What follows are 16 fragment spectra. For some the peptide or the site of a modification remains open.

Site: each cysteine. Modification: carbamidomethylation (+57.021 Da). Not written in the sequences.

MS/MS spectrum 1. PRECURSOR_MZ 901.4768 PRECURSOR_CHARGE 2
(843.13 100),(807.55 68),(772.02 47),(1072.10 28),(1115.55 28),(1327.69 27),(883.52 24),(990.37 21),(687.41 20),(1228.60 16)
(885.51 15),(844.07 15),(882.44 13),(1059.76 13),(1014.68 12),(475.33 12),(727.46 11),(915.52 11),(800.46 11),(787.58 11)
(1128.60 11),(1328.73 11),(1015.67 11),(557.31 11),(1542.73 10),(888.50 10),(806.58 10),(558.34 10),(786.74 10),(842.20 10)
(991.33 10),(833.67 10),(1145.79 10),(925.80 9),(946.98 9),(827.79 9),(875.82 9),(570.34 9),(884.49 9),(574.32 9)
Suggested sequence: QASITQE[Methyl]LTEIVSGAAAV
Match probability: 25%
Could also be: QASITQELTE[Methyl]IVSGAAAV [5%]
Precursor neutral mass: 1800.939 Da
Ion assignments under the best match: 475.33: y6, 574.32: y7, 687.41: y8, 885.51: b8, 1115.55: b10, 1228.60: b11, 1327.69: b12, 1542.73: b15, 557.31: y7-NH3, 1328.73: b12 M+1

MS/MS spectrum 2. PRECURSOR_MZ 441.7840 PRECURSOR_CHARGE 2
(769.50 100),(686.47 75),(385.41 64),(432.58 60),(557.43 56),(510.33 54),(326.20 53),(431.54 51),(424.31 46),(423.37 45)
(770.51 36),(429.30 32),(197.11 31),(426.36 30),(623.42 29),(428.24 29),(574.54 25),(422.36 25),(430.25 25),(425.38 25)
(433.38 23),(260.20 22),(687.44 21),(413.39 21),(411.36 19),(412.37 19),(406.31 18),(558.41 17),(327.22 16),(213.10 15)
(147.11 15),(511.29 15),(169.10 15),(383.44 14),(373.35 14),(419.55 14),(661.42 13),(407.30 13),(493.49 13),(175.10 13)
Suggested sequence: no reliable match
Precursor neutral mass: 881.553 Da

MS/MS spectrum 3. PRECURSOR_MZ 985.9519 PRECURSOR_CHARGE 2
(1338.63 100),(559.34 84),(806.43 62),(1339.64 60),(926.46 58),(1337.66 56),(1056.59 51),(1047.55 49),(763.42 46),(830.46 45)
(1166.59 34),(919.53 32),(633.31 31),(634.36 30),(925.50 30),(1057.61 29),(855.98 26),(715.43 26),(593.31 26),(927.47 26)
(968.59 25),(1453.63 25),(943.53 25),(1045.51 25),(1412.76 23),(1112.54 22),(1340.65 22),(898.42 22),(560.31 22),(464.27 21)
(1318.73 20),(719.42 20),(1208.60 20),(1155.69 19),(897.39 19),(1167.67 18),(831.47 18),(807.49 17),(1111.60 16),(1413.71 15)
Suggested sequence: FIEQDPEGQ[Deamidated]YGLEAAFR
Match probability: 75%
Could also be: FIEQ[Deamidated]DPEGQYGLEAAFR [15%]
Precursor neutral mass: 1969.889 Da
Ion assignments under the best match: 464.27: y4, 593.31: y5, 763.42: y7, 926.46: y8, 1112.54: y10, 1338.63: y12, 1453.63: y13, 855.98: y15^2+, 633.31: b5, 1045.51: b9, 1208.60: b10, 898.42: b8-H2O, 927.47: y8 M+1, 1339.64: y12 M+1

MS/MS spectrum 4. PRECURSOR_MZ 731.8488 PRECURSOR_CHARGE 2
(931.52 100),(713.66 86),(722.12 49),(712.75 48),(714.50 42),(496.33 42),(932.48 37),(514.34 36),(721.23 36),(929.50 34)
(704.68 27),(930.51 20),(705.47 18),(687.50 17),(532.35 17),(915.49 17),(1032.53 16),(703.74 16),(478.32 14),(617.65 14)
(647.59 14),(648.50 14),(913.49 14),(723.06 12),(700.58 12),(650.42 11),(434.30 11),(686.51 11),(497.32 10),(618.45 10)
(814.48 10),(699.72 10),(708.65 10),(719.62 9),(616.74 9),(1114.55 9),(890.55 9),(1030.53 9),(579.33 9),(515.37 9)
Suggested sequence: EVTTTPLAADDW[Oxidation]K
Match probability: 75%
Could also be: nothing close
Precursor neutral mass: 1461.683 Da
Ion assignments: 579.33: y4, 650.42: y5, 721.23: y6, 931.52: y8, 1032.53: y9, 532.35: b5, 1114.55: b11, 913.49: y8-H2O, 514.34: b5-H2O, 515.37: b5-H2O M+1, 932.48: y8 M+1

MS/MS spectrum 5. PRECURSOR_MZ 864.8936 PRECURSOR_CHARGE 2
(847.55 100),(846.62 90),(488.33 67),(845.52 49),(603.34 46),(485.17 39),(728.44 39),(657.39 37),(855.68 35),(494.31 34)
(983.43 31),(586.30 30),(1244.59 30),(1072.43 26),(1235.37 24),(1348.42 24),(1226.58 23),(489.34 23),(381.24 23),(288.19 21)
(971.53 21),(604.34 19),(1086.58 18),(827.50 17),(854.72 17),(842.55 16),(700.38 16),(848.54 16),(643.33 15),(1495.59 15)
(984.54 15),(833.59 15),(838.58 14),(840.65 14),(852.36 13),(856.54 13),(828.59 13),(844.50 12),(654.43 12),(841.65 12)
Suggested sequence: CGGN[Ammonia-loss]LGTDGSVAYLFSK
Match probability: 70%
Could also be: nothing close
Precursor neutral mass: 1727.773 Da
Ion assignments: 381.24: y3, 494.31: y4, 657.39: y5, 728.44: y6, 827.50: y7, 971.53: y9, 1086.58: y10, 1244.59: y12, 485.17: b5, 643.33: b7, 1072.43: b12, 1235.37: b13, 1495.59: b15, 1226.58: y12-H2O, 983.43: b11-H2O, 855.68: prec-H2O^2+, 984.54: b11-H2O M+1

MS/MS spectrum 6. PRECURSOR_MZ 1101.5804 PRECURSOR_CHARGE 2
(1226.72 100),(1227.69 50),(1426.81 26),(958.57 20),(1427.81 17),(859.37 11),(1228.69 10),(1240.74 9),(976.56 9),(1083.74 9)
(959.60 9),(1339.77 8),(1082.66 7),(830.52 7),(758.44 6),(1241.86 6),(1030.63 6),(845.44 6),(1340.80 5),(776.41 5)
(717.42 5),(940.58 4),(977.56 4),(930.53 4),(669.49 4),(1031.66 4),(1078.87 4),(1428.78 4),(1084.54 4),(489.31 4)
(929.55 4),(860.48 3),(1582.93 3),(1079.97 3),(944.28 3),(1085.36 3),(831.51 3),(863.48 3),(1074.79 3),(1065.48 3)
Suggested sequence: IFTE[Methyl]DGVSIPVTVIEVEANR
Match probability: 30%
Could also be: IFTED[Methyl]GVSIPVTVIEVEANR [5%]
Precursor neutral mass: 2201.146 Da
Ion assignments under the best match: 489.31: y4, 717.42: y6, 830.52: y7, 929.55: y8, 1030.63: y9, 1226.72: y11, 1339.77: y12, 1426.81: y13, 1582.93: y15, 776.41: b7, 863.48: b8, 976.56: b9, 758.44: b7-H2O, 845.44: b8-H2O, 958.57: b9-H2O, 831.51: y7 M+1, 959.60: b9-H2O M+1, 977.56: b9 M+1, 1031.66: y9 M+1, 1227.69: y11 M+1, 1340.80: y12 M+1, 1427.81: y13 M+1

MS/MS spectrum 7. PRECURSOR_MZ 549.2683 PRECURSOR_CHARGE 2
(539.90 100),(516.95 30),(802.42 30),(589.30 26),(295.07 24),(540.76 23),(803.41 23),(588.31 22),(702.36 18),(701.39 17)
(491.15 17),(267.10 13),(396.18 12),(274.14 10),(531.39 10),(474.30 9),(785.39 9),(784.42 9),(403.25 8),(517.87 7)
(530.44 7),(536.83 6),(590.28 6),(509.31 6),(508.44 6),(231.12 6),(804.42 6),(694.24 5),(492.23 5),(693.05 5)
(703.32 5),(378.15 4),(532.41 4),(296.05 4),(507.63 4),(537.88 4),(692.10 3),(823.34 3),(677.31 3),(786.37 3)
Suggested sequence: M[Oxidation]FTINAEVR as its M+1 isotope
Match probability: 80%
Could also be: M[Oxidation]FTIN[Deamidated]AEVR [10%]
Precursor neutral mass: 1096.522 Da (M+1 peak)
Ion assignments under the best match: 274.14: y2, 403.25: y3, 474.30: y4, 588.31: y5, 701.39: y6, 802.42: y7, 295.07: b2, 396.18: b3, 509.31: b4, 694.24: b6, 823.34: b7, 784.42: y7-H2O, 785.39: y7-NH3, 378.15: b3-H2O, 491.15: b4-H2O, 677.31: b6-NH3, 267.10: a2, 539.90: prec-H2O^2+, 786.37: y7-NH3 M+1

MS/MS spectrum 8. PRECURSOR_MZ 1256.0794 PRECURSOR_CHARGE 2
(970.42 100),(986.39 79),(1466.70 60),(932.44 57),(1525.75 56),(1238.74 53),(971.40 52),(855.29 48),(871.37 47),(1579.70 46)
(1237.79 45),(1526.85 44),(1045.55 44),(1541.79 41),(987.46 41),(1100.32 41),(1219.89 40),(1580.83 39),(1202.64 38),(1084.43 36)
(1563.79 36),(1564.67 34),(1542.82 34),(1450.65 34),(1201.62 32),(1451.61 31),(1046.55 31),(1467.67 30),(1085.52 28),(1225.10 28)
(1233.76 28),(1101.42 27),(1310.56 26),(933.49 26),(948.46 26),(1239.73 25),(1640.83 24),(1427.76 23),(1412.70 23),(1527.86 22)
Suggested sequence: YRYEQDDNP[Oxidation]LGVIGSFTYTEK
Match probability: 35%
Could also be: nothing close
Precursor neutral mass: 2510.144 Da
Ion assignments: 932.44: y8, 1045.55: y9, 1201.62: y11, 1427.76: y13, 1541.79: y14, 855.29: b6, 970.42: b7, 1084.43: b8, 1310.56: b10, 1466.70: b12, 1579.70: b13, 933.49: y8 M+1, 971.40: b7 M+1, 1046.55: y9 M+1, 1085.52: b8 M+1, 1467.67: b12 M+1, 1542.82: y14 M+1, 1580.83: b13 M+1

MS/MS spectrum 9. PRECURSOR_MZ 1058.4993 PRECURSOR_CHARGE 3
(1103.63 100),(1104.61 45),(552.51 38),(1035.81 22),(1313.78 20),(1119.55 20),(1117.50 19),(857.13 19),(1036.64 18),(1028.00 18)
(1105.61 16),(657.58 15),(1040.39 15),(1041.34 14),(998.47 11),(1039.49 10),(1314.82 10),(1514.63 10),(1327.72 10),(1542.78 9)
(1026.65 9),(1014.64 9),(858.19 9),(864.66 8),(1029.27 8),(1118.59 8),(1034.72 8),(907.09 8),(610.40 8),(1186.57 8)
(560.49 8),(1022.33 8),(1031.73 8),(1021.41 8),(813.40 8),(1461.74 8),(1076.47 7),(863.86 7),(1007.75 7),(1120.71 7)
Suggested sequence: no confident match
Precursor neutral mass: 3172.476 Da

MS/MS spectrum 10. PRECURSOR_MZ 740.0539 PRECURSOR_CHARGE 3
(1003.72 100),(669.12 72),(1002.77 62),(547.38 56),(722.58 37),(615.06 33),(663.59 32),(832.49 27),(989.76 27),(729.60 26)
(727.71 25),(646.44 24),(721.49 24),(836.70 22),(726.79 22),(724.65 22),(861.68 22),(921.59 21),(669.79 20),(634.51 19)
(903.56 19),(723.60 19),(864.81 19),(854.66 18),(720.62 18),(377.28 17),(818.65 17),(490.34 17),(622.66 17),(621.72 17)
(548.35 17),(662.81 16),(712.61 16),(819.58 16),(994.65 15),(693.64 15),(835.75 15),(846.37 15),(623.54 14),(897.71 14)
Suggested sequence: VIPSIAYTEP[Oxidation]EVAWVGLTEK
Match probability: 45%
Could also be: VIP[Oxidation]SIAYTEPEVAWVGLTEK [20%]
Precursor neutral mass: 2217.140 Da
Ion assignments under the best match: 377.28: y3, 490.34: y4, 547.38: y5, 646.44: y6, 832.49: y7, 903.56: y8, 1002.77: y9, 1003.72: y18^2+, 836.70: b15^2+, 921.59: b17^2+, 548.35: y5 M+1

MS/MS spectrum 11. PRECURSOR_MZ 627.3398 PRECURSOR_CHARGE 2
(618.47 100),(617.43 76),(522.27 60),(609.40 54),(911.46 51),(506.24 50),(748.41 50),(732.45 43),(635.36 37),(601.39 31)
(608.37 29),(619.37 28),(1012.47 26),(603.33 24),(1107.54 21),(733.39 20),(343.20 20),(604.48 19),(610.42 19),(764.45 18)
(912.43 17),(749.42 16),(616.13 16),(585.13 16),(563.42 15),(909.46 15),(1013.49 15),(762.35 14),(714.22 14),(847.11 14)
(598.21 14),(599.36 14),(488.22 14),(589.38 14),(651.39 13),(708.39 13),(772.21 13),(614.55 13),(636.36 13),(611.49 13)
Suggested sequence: no peptide assigned
Precursor neutral mass: 1252.665 Da

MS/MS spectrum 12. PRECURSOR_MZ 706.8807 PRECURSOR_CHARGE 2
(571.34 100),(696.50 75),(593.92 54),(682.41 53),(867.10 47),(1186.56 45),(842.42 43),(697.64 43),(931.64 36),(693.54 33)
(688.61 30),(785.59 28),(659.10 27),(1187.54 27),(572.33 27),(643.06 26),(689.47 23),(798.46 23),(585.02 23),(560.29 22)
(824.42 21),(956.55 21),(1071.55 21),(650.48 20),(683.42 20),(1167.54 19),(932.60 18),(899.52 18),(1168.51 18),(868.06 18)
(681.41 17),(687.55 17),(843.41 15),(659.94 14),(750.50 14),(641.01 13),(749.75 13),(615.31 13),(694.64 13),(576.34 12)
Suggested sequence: ILDN[Deamidated]GTVQPLDVK
Match probability: 99%
Could also be: nothing close
Calculated monoisotopic mass: 1411.7559 Da
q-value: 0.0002
Precursor neutral mass: 1411.747 Da
Order not fixed by the main ion series: V7-Q8, P9-D11, V12-K13
Ion assignments: 571.34: y5, 798.46: y7, 899.52: y8, 956.55: y9, 1071.55: y10, 1186.56: y11, 593.92: y11^2+, 650.48: y12^2+, 615.31: b6, 842.42: b8, 1167.54: b11, 681.41: y6-H2O, 682.41: y6-NH3, 824.42: b8-H2O, 572.33: y5 M+1, 683.42: y6-NH3 M+1, 843.41: b8 M+1, 1168.51: b11 M+1, 1187.54: y11 M+1

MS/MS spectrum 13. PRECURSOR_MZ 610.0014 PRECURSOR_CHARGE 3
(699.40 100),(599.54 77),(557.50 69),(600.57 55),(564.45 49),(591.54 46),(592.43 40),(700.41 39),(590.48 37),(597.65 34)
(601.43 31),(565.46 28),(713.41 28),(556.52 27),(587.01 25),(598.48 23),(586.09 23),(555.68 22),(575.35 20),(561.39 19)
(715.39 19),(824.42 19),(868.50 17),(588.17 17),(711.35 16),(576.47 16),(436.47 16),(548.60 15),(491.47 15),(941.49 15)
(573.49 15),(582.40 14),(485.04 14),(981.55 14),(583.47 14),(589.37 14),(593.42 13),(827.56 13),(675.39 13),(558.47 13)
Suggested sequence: HQKPVPALNQP[Oxidation]GGIVEK
Match probability: 20%
Could also be: HQKPVP[Oxidation]ALNQPGGIVEK [10%]
Precursor neutral mass: 1826.982 Da
Ion assignments under the best match: 715.39: y7, 564.45: y16^3+, 491.47: b4, 590.48: b5, 436.47: b8^2+, 557.50: b10^2+

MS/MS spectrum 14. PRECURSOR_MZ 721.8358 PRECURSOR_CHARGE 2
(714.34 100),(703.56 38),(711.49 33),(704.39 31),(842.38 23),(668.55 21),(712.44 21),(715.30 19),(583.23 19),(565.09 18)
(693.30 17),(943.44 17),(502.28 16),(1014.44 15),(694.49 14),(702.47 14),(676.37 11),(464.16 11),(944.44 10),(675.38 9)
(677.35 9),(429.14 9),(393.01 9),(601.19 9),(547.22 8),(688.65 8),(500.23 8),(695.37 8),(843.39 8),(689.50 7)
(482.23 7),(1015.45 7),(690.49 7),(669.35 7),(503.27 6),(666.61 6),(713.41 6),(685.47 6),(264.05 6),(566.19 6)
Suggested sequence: [Acetyl]-EQEATQPDDVIR
Match probability: 35%
Could also be: nothing close
Precursor neutral mass: 1441.657 Da
Ion assignments: 502.28: y4, 714.34: y6, 842.38: y7, 943.44: y8, 1014.44: y9, 429.14: b3, 500.23: b4, 601.19: b5, 482.23: b4-H2O, 583.23: b5-H2O, 503.27: y4 M+1, 715.30: y6 M+1, 843.39: y7 M+1, 944.44: y8 M+1, 1015.45: y9 M+1

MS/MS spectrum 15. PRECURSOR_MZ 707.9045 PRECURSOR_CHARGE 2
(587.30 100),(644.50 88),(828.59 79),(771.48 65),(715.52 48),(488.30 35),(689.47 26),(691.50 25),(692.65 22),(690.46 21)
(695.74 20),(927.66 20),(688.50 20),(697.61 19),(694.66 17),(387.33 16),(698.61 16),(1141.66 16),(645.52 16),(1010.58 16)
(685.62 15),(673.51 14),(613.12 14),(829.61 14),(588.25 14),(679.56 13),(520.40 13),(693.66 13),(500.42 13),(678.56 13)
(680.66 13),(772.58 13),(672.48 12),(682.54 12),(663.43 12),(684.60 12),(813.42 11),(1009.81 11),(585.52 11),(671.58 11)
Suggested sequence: [Delta:H(2)C(2)]-FGGEAVLAGSIIVR
Match probability: 85%
Could also be: nothing close
Calculated monoisotopic mass: 1413.7980 Da
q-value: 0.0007
Precursor neutral mass: 1413.794 Da
Order not fixed by the main ion series: F1-A5, G9-S10, V13-R14
Ion assignments: 387.33: y3, 500.42: y4, 644.50: y6, 715.52: y7, 828.59: y8, 927.66: y9, 488.30: b5, 587.30: b6, 771.48: b8, 1141.66: b12, 1010.58: b11-H2O, 672.48: a7, 588.25: b6 M+1, 645.52: y6 M+1, 772.58: b8 M+1, 829.61: y8 M+1

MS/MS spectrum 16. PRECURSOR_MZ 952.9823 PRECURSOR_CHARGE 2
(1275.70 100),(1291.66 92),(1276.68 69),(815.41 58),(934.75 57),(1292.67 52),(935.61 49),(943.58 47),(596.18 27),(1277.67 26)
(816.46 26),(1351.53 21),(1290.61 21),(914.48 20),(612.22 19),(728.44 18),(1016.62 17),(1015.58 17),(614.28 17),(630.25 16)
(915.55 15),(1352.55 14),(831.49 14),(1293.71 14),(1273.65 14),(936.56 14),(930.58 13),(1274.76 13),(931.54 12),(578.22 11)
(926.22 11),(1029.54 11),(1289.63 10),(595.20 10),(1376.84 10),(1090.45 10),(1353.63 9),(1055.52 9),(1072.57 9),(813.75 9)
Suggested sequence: YDFSTP[Oxidation]YTVSGIQALVK
Match probability: 35%
Could also be: nothing close
Precursor neutral mass: 1903.950 Da
Ion assignments: 728.44: y7, 815.41: y8, 914.48: y9, 1015.58: y10, 1291.66: y12, 614.28: b5, 1090.45: b9, 1273.65: y12-H2O, 596.18: b5-H2O, 943.58: prec-H2O^2+, 816.46: y8 M+1, 915.55: y9 M+1, 1274.76: y12-H2O M+1, 1292.67: y12 M+1

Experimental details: The proteins underwent trypsin digestion. The data come from LTQ Orbitrap Velos. Expect fragment mass errors of up to 0.5 m/z.